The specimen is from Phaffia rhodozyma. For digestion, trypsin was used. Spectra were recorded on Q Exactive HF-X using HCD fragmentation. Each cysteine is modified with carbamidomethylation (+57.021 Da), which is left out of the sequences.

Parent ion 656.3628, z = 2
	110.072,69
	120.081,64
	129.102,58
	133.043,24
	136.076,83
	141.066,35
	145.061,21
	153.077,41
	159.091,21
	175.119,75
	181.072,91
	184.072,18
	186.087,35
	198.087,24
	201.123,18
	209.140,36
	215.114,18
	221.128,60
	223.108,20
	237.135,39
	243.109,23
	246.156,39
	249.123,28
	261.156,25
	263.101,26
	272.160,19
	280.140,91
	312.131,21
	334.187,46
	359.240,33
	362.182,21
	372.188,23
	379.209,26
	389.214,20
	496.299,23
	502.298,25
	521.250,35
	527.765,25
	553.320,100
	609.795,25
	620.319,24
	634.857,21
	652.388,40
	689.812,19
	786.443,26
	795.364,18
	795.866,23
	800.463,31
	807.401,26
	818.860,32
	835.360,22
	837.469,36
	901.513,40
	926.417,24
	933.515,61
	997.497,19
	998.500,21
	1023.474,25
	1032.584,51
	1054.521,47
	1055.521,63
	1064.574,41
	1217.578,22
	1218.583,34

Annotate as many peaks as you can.
immonium H	110.072
immonium F	120.081
y1-H2O+	129.102
a1+	153.077
b1+	181.072
y2+	261.156
b2+	280.140
y3-NH3+	372.188
b3+	379.209
y3+	389.214
y4+	502.298
y7+	786.443
y8+	933.515
y9+	1032.584

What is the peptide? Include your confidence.
[+43.0058]-HVVFGQVIQNK - 85%

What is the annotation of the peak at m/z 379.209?
Identity of m/z 379.209: b3+ - the first 3 residues (HVV), charge 1+.

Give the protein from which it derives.
Peptidyl-prolyl cis-trans isomerase D (A0A0F7SIT2), residues 141 to 151.

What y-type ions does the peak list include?
y2, y3, y4, y7, y8 and y9.

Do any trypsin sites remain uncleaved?
The peptide contains none.